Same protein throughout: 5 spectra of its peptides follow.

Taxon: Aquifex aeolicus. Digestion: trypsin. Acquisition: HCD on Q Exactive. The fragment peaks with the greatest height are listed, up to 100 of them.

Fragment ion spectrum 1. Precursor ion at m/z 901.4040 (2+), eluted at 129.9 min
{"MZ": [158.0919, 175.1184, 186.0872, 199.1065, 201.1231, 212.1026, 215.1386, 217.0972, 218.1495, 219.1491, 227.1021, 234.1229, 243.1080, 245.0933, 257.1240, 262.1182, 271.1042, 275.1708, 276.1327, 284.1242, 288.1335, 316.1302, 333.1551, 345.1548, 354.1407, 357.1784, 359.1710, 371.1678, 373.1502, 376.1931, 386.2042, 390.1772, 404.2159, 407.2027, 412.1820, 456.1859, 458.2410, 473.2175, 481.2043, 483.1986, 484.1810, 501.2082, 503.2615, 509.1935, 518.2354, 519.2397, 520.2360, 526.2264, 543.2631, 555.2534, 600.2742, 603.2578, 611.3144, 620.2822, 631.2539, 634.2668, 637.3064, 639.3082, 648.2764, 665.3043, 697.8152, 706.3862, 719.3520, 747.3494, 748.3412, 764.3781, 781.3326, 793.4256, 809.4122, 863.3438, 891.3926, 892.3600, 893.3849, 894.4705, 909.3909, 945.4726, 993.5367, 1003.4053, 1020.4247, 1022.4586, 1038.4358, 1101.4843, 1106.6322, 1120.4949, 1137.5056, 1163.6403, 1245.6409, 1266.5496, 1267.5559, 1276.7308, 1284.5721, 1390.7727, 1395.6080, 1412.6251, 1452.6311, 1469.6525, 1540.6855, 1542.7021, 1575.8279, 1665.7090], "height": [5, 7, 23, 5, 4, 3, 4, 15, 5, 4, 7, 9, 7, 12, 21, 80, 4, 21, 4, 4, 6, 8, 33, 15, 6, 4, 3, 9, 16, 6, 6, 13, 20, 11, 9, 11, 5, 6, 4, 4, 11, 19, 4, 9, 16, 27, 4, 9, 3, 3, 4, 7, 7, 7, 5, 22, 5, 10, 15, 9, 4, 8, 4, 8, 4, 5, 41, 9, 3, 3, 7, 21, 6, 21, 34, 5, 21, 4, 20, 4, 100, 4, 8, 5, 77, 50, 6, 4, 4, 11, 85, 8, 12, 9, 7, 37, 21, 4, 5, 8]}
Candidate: FNAGQFVEQFDDEGAK - very high, 98%
What each peak is: 1038.4358 y9; 1284.5721 y11; 262.1182 b2; 1137.5056 y10; 781.3326 y7; 1469.6525 y13; 909.3909 y8; 333.1551 b3; 519.2397 y5; 186.0872 int(NA); 634.2668 y6; 257.1240 int(AGQ); 275.1708 y3; 892.3600 y8-NH3; 1540.6855 y14; 404.2159 y4; 1020.4247 y9-H2O; 501.2082 b5-NH3; 518.2354 b5; 373.1502 b4-NH3; 648.2764 b6-NH3; 390.1772 b4; 1395.6080 y12-NH3; 245.0933 b2-NH3; 371.1678 int(NAGQ); 1412.6251 y12; 665.3043 b6; 234.1229 a2; 747.3494 b7-NH3; 316.1302 b3-NH3; 243.1080 int(NAG); 1452.6311 y13-NH3; 386.2042 y4-H2O; 158.0919 int(NA-CO); 764.3781 b7; 218.1495 y2; 637.3064 a6; 357.1784 int(VEQ); 276.1327 int(QF); 201.1231 y2-NH3; 1267.5559 y11-NH3; 1266.5496 b11-NH3; 697.8152 y12-H2O++

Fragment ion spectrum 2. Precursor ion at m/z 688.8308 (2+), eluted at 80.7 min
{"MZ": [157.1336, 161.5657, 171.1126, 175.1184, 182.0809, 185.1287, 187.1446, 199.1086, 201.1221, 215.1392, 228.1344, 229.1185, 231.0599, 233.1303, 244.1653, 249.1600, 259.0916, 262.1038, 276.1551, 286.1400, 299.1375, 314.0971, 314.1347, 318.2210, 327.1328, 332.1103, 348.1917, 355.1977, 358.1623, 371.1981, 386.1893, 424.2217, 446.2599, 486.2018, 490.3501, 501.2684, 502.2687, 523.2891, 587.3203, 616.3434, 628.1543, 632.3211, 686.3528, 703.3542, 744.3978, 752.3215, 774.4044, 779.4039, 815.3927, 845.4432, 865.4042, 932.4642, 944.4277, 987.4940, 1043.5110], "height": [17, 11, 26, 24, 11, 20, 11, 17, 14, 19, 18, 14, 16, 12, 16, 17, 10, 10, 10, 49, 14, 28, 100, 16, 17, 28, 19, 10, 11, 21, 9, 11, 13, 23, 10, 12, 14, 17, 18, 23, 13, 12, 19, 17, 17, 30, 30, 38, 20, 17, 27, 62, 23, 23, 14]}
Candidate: DDTLSAAAGEAVEK - very high, 99%
What each peak is: 932.4642 y10; 774.4044 y8; 332.1103 b3; 314.0971 b3-H2O; 703.3542 y7; 523.2891 y11++; 845.4432 y9; 231.0599 b2; 446.2599 y4; 632.3211 y6; 276.1551 y2

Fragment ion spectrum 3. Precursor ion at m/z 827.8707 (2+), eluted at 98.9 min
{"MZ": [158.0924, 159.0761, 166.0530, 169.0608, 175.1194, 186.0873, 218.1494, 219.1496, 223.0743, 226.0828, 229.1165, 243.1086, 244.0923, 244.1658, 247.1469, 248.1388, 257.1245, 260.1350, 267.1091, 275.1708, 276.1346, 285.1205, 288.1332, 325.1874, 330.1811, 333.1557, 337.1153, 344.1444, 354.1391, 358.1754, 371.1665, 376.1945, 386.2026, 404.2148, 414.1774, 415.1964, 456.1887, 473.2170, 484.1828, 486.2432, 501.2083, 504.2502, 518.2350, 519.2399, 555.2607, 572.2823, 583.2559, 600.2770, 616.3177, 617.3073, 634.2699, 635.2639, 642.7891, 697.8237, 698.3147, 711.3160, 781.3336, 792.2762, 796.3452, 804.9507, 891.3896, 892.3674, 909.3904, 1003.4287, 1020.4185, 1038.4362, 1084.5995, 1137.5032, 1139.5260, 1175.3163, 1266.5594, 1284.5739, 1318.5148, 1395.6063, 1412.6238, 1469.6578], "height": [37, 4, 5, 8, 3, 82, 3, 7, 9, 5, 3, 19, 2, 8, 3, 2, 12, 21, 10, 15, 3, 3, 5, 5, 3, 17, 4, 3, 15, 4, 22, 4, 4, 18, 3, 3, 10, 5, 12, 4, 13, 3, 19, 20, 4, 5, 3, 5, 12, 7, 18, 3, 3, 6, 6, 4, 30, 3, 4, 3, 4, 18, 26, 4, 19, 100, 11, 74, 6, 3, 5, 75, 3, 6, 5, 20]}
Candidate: NAGQFVEQFDDEGAK - very high, 99%
What each peak is: 1038.4362 y9; 186.0873 b2; 1284.5739 y11; 1137.5032 y10; 158.0924 a2; 781.3336 y7; 909.3904 y8; 371.1665 b4; 1469.6578 y13; 519.2399 y5; 518.2350 b5; 1020.4185 y9-H2O; 243.1086 b3; 892.3674 y8-NH3; 634.2699 y6; 404.2148 y4; 333.1557 int(GQF); 275.1708 y3; 354.1391 b4-NH3; 501.2083 b5-NH3; 257.1245 int(AGQ); 169.0608 b2-NH3; 617.3073 b6; 1395.6063 y12-NH3; 1412.6238 y12; 600.2770 b6-NH3; 1266.5594 y11-H2O; 226.0828 b3-NH3; 891.3896 y8-H2O; 386.2026 y4-H2O; 642.7891 y11++; 276.1346 int(QF); 218.1494 y2; 229.1165 int(VE); 248.1388 int(QF-CO)

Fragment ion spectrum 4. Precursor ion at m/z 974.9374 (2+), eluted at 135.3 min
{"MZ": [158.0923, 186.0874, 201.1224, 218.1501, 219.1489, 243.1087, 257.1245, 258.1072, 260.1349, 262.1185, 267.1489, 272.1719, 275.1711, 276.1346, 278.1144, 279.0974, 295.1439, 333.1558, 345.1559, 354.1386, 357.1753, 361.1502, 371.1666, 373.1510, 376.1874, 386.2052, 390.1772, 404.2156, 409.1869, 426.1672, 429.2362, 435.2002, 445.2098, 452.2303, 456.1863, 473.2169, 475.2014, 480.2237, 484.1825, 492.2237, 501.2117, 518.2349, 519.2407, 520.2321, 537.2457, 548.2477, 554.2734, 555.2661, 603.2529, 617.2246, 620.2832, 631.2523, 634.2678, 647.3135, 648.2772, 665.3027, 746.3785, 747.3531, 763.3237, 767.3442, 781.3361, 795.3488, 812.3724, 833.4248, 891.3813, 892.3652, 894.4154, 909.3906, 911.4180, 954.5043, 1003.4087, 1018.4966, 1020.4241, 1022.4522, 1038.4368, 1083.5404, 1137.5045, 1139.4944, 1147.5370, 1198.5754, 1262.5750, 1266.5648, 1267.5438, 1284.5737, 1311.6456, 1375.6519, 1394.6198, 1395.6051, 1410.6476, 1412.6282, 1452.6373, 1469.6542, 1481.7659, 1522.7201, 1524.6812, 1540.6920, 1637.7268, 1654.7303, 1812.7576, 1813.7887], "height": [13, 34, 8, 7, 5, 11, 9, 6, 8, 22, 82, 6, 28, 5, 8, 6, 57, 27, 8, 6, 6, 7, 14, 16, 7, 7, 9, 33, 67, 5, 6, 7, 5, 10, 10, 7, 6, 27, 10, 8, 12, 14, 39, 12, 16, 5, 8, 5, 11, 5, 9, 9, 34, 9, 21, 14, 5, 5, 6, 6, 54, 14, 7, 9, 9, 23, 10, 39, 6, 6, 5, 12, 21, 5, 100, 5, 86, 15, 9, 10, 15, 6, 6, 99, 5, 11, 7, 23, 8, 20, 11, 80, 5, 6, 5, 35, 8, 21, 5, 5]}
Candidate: FFNAGQFVEQFDDEGAK - very high, 99%
What each peak is: 1038.4368 y9; 1284.5737 y11; 1137.5045 y10; 267.1489 a2; 1469.6542 y13; 409.1869 b3; 295.1439 b2; 781.3361 y7; 519.2407 y5; 909.3906 y8; 1540.6920 y14; 634.2678 y6; 186.0874 int(NA); 404.2156 y4; 275.1711 y3; 333.1558 int(FNA); 480.2237 b4; 1395.6051 y12-NH3; 892.3652 y8-NH3; 262.1185 int(FN); 648.2772 b6-NH3; 1654.7303 y15; 1020.4241 y9-H2O; 1412.6282 y12; 537.2457 b5; 665.3027 b6; 371.1666 int(NAGQ); 795.3488 b7-NH3; 158.0923 int(NA-CO); 243.1087 int(NAG); 1452.6373 y13-NH3; 452.2303 a4; 894.4154 b8-NH3; 891.3813 y8-H2O; 257.1245 int(AGQ); 390.1772 int(FNAG); 201.1224 y2-NH3; 812.3724 b7; 1394.6198 y12-H2O; 376.1874 int(FVE); 386.2052 y4-H2O; 218.1501 y2; 1267.5438 y11-NH3; 763.3237 y7-H2O; 258.1072 int(EQ); 1266.5648 y11-H2O; 357.1753 int(VEQ); 276.1346 int(QF)

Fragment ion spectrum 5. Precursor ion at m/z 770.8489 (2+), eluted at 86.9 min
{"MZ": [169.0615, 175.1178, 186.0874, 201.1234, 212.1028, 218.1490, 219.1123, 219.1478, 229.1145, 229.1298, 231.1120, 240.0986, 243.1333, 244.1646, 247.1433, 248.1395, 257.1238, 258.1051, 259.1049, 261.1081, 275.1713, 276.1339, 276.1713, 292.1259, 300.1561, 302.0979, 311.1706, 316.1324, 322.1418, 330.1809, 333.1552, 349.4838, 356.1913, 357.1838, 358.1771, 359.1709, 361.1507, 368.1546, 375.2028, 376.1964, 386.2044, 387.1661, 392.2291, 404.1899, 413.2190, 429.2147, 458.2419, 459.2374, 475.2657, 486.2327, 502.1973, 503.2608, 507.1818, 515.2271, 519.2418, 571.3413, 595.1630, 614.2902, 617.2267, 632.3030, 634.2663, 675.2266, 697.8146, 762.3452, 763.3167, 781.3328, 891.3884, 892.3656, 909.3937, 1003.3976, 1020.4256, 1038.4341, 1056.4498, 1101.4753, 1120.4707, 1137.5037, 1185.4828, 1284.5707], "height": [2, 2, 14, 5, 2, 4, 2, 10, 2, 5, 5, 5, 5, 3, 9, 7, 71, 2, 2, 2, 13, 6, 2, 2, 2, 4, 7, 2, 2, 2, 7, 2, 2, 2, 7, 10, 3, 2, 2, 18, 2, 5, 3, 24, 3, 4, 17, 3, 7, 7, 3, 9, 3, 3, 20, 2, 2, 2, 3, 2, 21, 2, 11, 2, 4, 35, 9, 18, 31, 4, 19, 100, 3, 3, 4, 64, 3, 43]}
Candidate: AGQFVEQFDDEGAK - very high, 99%
What each peak is: 1038.4341 y9; 257.1238 b3; 1284.5707 y11; 781.3328 y7; 909.3937 y8; 404.1899 b4; 634.2663 y6; 519.2418 y5; 1020.4256 y9-H2O; 376.1964 a4; 892.3656 y8-NH3; 186.0874 int(GQ); 275.1713 y3; 697.8146 y12-H2O++; 219.1478 int(FV-CO); 503.2608 b5; 247.1433 int(FV); 891.3884 y8-H2O; 333.1552 int(GQF); 248.1395 int(QF-CO); 475.2657 a5; 486.2327 b5-NH3; 276.1339 int(QF); 229.1298 a3; 387.1661 b4-NH3; 201.1234 y2-NH3; 240.0986 b3-NH3; 218.1490 y2; 302.0979 int(DEG); 763.3167 y7-H2O; 375.2028 int(QFV); 614.2902 b6-H2O; 386.2044 y4-H2O; 632.3030 b6

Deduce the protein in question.
Hydrogenase small subunit (mbhS1, O66894).

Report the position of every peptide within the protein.
DDTLSAAAGEAVEK (87-100), FFNAGQFVEQFDDEGAK (237-253), FNAGQFVEQFDDEGAK (238-253), NAGQFVEQFDDEGAK (239-253), AGQFVEQFDDEGAK (240-253).

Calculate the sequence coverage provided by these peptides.
Of 353 residues, they cover 31 (9%).